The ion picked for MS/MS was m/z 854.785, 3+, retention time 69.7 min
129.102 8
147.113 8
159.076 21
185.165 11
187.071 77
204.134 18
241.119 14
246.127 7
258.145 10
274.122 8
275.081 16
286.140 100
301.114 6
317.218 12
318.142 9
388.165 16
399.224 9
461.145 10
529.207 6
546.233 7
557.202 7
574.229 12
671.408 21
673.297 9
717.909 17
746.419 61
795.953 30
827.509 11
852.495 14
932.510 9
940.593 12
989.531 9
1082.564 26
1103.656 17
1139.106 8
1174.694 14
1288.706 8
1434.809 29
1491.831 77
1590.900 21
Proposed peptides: {"DAVIGENC(+57.02)LVGPYAYLRPGTVLGK": "99%"}
Modified residues: carbamidomethylation on C8 | Calculated mass: 2561.3312 Da | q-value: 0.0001 | From protein: Bifunctional protein GlmU (glmU, A0A857DGH1) | Position in protein: 315-338 | Protein's organism: Dehalobacter restrictus | Stretches of unproven order: D1-A2, G5-E6, P12-Y13, P18-V21
Assigned peaks: y1-H2O = 129.102, y1 = 147.113, a2 = 159.076, b2 = 187.071, y2 = 204.134, internal-C(+57.02)L-CO = 246.127, a3 = 258.145, internal-C(+57.02)L = 274.122, internal-NC(+57.02) = 275.081, b3 = 286.140, internal-GEN = 301.114, y3 = 317.218, internal-GPY = 318.142, internal-NC(+57.02)L = 388.165, b4 = 399.224, internal-GENC(+57.02) = 461.145, y7 = 671.408, y13++ = 717.909, y14++ = 746.419, y15++ = 795.953, y8 = 827.509, y16++ = 852.495, y17++ = 932.510, y9 = 940.593, y18++ = 989.531, y20++ = 1082.564, y10 = 1103.656, y21++ = 1139.106, y11 = 1174.694, y13 = 1434.809, y14 = 1491.831, y15 = 1590.900

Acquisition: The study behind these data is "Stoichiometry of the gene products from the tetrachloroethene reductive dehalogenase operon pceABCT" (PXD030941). The biological source of the sample is Dehalobacter restrictus. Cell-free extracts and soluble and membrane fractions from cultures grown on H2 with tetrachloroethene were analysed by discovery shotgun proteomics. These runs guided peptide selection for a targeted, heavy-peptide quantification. Digestion: trypsin. Instrument and fragmentation method: Orbitrap Exploris 480, HCD.